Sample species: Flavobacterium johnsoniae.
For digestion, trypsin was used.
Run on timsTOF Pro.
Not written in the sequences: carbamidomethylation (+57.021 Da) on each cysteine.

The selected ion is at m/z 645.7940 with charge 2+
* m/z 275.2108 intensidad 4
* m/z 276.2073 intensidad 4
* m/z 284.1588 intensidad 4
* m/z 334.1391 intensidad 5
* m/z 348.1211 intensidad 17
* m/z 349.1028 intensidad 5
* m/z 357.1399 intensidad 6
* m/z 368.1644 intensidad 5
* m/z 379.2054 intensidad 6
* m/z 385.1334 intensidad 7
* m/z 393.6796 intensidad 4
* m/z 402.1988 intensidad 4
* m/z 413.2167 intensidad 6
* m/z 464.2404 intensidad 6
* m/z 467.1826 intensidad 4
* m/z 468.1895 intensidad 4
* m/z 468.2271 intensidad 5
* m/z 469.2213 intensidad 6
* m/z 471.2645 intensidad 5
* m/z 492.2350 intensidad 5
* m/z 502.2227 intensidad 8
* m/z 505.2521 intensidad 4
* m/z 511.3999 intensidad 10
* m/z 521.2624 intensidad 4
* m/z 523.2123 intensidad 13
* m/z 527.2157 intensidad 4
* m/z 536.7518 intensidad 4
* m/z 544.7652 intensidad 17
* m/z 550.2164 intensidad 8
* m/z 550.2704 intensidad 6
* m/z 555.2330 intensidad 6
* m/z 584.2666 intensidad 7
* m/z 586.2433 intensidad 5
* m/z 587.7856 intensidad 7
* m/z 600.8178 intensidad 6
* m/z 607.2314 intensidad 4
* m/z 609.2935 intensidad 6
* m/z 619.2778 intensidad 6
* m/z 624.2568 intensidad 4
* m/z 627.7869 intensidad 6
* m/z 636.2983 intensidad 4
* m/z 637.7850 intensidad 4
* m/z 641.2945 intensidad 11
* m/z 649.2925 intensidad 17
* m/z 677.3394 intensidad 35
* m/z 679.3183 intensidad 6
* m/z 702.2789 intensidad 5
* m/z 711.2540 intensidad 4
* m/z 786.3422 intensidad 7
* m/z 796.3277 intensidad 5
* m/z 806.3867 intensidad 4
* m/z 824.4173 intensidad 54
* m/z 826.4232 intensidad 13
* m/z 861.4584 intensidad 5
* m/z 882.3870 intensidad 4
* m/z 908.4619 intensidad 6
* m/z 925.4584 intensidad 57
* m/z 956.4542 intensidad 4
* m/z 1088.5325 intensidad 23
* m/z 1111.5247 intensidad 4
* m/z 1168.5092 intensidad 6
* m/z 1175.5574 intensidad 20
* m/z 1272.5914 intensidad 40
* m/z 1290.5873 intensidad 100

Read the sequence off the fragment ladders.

The neutral mass calculated from the precursor m/z 645.7940 and charge 2+ is 1289.573 Da.

The y ladder begins at 19.018 (water plus a proton) and is read from the C-terminus:
y2 275.2108: +256.1930 = a gap consistent with K + K
y(n) 677.3394: +402.1286 = a gap that this step does not resolve
y(n) 824.4173: +147.0779 = F
y(n) 925.4584: +101.0411 = T
y(n) 1088.5325: +163.0741 = Y
y(n) 1175.5574: +87.0249 = S
Whole peptide (MH+) minus the last y ion: 115.02 = D

Together the steps give DSYTF(402.1286 Da)(256.1930 Da), with each open stretch written as its mass.

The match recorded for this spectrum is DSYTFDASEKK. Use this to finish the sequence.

402.1286 = DASE (calculated 402.139)
256.1930 = KK (calculated 256.190)
Its calculated mass is 1289.578 Da, and the precursor gives 1289.573.

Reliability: 0.99
Explained peaks:
y2	275.2108
internal FDA	334.1391
b3-H2O	348.1211
b4	467.1826
internal YTFD	527.2157
y9^2+	544.7652
y6	677.3394
b6-H2O	711.2540
y7	824.4173
y8	925.4584
y9	1088.5325
y10	1175.5574
precursor	1290.5873